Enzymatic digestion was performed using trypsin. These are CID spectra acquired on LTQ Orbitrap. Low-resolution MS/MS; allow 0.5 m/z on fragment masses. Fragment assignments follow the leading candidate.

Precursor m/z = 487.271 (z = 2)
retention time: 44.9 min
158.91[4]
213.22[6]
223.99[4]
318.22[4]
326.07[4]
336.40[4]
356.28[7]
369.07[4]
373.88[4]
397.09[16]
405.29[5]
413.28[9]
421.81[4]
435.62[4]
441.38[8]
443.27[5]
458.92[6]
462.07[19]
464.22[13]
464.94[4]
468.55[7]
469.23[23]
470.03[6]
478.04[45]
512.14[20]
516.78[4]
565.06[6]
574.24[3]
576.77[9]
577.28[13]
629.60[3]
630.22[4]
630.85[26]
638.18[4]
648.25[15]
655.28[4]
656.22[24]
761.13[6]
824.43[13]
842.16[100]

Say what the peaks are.
842.16 = b8 | 478.04 = precursor-H2O++ | 656.22 = b7 | 512.14 = b5 | 462.07 = y4 | 397.09 = b4 | 648.25 = y6 | 577.28 = y5 | 824.43 = b8-H2O | 761.13 = y7 | 158.91 = imm(W) | 326.07 = b3 | 638.18 = b7-H2O | 318.22 = y2 | 630.22 = y6-H2O

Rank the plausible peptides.
IVLADGSWL
Chance of being right: 99%
Next best: none found